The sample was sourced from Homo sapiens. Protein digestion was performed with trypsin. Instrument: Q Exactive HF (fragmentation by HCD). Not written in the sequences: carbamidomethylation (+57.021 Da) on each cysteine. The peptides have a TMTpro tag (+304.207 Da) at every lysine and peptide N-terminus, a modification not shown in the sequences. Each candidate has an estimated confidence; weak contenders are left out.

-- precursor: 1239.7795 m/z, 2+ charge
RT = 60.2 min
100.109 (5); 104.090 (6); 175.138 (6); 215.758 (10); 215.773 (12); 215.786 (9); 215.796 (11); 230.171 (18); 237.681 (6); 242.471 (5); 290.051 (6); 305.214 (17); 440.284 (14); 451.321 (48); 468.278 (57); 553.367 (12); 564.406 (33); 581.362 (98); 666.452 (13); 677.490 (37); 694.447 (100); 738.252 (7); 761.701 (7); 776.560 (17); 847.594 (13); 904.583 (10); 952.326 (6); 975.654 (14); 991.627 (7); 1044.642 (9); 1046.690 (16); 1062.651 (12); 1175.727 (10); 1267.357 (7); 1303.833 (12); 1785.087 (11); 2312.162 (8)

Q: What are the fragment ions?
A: 451.32: y1 +K; 564.41: y2 +L; 677.49: y3 +L; 776.56: y4 +V; 847.59: y5 +A; 975.65: y7 +GA; 1046.69: y8 +A; 1303.83: y11 +GTV; 468.28: b1 +Y; 581.36: b2 +L; 694.45: b3 +L; 904.58: b5 +PL; 1062.65: b7 +SA; 1175.73: b8 +L; 1044.64: b7-H2O; 440.28: a1; 553.37: a2; 666.45: a3; 305.21: cleaved tag

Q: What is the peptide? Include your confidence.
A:
* YLLPLSALGTVAGAAVLLK - 0.99

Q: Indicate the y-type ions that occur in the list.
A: y1, y2, y3, y4, y5, y7, y8 and y11.

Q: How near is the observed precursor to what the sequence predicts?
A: The theoretical m/z is 1239.7814, which gives an error of -1.5 ppm.

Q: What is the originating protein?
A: Retinol dehydrogenase 13 (RDH13, Q8NBN7), residues 4 to 22.

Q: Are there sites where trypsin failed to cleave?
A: Count: 0.